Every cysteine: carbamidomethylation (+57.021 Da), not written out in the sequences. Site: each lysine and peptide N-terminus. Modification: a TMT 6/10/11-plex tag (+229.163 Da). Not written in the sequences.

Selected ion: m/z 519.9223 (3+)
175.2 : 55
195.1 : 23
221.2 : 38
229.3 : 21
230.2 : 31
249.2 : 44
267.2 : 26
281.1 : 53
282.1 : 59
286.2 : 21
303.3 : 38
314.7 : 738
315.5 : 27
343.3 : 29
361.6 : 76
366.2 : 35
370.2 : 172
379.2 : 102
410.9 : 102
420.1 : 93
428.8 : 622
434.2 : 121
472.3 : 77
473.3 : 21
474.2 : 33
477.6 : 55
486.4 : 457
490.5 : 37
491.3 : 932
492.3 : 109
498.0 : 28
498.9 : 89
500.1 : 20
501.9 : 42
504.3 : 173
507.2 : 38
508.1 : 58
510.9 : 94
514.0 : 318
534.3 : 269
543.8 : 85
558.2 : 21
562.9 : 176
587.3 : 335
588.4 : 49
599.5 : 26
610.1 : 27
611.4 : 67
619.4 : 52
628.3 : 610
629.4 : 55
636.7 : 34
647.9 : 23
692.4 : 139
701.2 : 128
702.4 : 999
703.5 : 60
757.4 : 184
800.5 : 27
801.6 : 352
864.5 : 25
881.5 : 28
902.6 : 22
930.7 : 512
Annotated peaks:
mz,ion
175.2,y1 +R
303.3,y2 +Q
434.2,y3 +M
491.3,y4 +G
314.7,y5^2 +H
757.4,y6 +E
379.2,y6^2
428.8,y7^2 +V
486.4,y8^2 +D
543.8,y9^2 +D
343.3,b1 +L
472.3,b2 +E
587.3,b3 +D
702.4,b4 +D
801.6,b5 +V
534.3,b7^2 +EH
562.9,b8^2 +G
692.4,b10^2 +MQ
474.2,y4-17
370.2,y6-18^2
628.3,y5 or b9^2
514.0,p-18^3
492.3,y4+i
588.4,b3+i
703.5,b4+i
Best match: LEDDVEHGMQR
Reliability: 99%
Mods: only the fixed ones | Calculated monoisotopic mass: 1556.7456 Da | Precursor mass error: -0.3 ppm | Cleavages seen: 10 of 10 | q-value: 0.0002 | Protein's organism: Paratrimastix pyriformis

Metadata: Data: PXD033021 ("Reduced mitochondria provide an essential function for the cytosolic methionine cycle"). The analysed material came from Paratrimastix pyriformis. Sample conditions: material: cells; tmt channels: differential centrifugation subcellular fractions (LOPIT). Enzyme: trypsin. Tandem mass spectra were obtained on Orbitrap Fusion by means of CID fragmentation. Fragment m/z values are accurate only to about 0.5.